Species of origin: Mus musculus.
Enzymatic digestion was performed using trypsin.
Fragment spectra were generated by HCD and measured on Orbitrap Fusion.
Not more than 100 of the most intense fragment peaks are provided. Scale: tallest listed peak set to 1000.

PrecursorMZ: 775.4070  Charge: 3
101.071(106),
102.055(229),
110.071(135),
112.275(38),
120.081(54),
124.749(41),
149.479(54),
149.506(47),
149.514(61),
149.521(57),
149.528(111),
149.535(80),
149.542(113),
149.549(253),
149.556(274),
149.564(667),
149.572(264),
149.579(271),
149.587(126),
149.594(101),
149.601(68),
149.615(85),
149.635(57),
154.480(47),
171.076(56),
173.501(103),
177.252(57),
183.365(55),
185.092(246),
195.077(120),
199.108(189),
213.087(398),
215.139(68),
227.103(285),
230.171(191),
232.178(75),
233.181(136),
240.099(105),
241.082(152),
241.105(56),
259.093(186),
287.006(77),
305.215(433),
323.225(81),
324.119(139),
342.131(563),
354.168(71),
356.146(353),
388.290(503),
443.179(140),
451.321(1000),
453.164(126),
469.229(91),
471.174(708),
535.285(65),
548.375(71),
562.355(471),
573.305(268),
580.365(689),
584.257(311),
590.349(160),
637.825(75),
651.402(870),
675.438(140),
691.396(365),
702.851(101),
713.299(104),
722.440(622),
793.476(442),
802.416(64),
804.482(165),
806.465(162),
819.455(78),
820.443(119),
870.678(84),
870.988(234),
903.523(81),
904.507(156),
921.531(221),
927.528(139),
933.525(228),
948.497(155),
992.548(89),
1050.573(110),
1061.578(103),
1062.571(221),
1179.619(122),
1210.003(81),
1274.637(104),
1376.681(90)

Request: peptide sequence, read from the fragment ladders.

The neutral mass calculated from the precursor m/z 775.4070 and charge 3+ is 2323.199 Da.

Starting from water plus a proton (19.018), the y series reads from the C-terminus:
y1 451.321: +432.303 = K(+304.21)
y2 580.365: +129.044 = E
y3 651.402: +71.037 = A
y4 722.440: +71.038 = A
y5 793.476: +71.036 = A
y6 921.531: +128.055 = Q
y7 1050.573: +129.042 = E
y8 1179.619: +129.046 = E
Spacing between the final y ion and MH+: 1144.59 = an unassigned stretch

Stepping through the b ions from the N-terminus, beginning from a proton (1.007):
b2 213.087: +212.080 = a gap that may be D + P (this step gives no order)
b3 342.131: +129.044 = E
b4 471.174: +129.043 = E
b5 584.257: +113.083 = L/I
b6 713.299: +129.042 = E
b8 1274.637: +561.338 = a gap that may be E + K(+304.21) (this step gives no order)

The complement of y 1179.619 lies 432.30 from b 713.299: K(+304.21)

What the steps support is [212.080 Da]EELEK(tmtpro)EEQAAAEK(tmtpro); they leave the rest open. Any L could be I.

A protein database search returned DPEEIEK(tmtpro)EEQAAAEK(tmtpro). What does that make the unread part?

DP accounts for the 212.080 gap (calc. 212.080).
Its calculated mass is 2323.204 Da, and the precursor gives 2323.199.

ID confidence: 99%
Peak assignments: immonium Q (101.071), immonium E (102.055), a2+ (185.092), b2-H2O+ (195.077), PE-CO internal (199.108), b2+ (213.087), PE internal (227.103), EE-H2O internal (241.082), EE internal (259.093), cleaved tag (305.215), b3-H2O+ (324.119), b3+ (342.131), PEE internal (356.146), a4+ (443.179), y1+ (451.321), b4-H2O+ (453.164), PEEI internal (469.229), b4+ (471.174), y2-H2O+ (562.355), b7++ (573.305), y2+ (580.365), b5+ (584.257), b8++ (637.825), y3+ (651.402), IEK(tmtpro) internal (675.438), EK(tmtpro)E internal (691.396), b6+ (713.299), y4+ (722.440), y5+ (793.476), EIEK(tmtpro) internal (804.482), y9++ (806.465), K(tmtpro)EEQ internal (819.455), EK(tmtpro)EE internal (820.443), y10++ (870.988), y6-H2O+ (903.523), y6-NH3+ (904.507), y6+ (921.531), y11++ (927.528), y7+ (1050.573), y8+ (1179.619), b8+ (1274.637)